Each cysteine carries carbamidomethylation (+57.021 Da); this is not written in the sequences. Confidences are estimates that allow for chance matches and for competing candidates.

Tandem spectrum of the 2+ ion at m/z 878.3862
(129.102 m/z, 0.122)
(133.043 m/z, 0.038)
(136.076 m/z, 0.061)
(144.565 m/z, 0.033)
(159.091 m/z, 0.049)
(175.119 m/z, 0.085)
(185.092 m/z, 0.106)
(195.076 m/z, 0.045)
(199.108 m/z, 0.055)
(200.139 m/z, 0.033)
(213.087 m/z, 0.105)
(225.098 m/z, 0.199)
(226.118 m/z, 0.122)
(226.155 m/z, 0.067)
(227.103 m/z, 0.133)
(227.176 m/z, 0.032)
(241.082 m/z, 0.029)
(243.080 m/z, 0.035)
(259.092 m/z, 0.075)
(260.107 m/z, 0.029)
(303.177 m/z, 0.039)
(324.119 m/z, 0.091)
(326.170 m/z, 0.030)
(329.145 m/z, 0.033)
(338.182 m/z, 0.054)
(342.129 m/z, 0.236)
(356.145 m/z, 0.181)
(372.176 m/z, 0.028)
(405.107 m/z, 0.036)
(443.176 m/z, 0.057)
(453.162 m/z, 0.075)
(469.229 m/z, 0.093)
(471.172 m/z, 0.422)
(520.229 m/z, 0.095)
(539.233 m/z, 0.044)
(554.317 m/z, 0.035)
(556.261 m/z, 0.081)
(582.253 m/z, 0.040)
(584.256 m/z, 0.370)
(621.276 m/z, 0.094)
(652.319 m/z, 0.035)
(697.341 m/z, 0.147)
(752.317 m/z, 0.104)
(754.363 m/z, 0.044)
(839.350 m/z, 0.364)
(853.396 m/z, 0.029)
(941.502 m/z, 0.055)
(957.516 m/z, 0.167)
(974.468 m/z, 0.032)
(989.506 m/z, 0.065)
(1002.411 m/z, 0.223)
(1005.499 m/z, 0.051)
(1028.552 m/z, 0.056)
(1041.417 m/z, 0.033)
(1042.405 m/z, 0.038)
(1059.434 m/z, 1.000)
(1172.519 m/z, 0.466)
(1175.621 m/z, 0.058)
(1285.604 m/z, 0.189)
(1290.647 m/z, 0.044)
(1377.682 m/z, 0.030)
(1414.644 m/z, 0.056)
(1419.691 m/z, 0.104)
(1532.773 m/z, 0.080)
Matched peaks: imm C(cam) (133.043), imm Y (136.076), y1+ (175.119), a2+ (185.092), b2-H2O+ (195.076), internal PE-CO (199.108), b2+ (213.087), internal PE (227.103), internal LL (227.176), internal EE-H2O (241.082), internal EE (259.092), y2+ (303.177), b3-H2O+ (324.119), b3+ (342.129), internal PEE (356.145), internal EEL (372.176), a4+ (443.176), b4-H2O+ (453.162), internal PEEL (469.229), b4+ (471.172), y4+ (520.229), a5+ (556.261), b5+ (584.256), y5+ (621.276), b6+ (697.341), y6+ (752.317), b7+ (754.363), y7+ (839.350), y8+ (1002.411), y9-H2O+ (1041.417), y9-NH3+ (1042.405), y9+ (1059.434), y10+ (1172.519), y11+ (1285.604), y12+ (1414.644)
Ranking:
1) DPEELLGYSMTGCQR (firm, 99%)
Mods: only the fixed ones
Chemical formula: C72H114N20O27S2
Calculated monoisotopic mass: 1754.7604 Da
Mass error: -1.4 ppm
Intensity explained: 75%
Measured neutral mass: 1754.758 Da
Likely also present: SHIEDFAPEVAWVTR, 2+, precursor 878.94. Ions: b2+ (225.098), b3+ (338.182), b5+ (582.253), y8+ (957.516), y9+ (1028.552), y10+ (1175.621), y11+ (1290.647), y12+ (1419.691), y13+ (1532.773)

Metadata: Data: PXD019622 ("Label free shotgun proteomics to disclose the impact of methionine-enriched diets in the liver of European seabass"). This one is from Dicentrarchus labrax. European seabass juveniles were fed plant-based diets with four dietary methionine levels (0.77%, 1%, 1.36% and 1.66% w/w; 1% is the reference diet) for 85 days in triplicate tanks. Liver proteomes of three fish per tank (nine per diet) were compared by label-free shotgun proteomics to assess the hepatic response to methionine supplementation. Recorded for this sample: material: liver; time: 85 days of feeding. Digest: trypsin. Instrument: Q Exactive.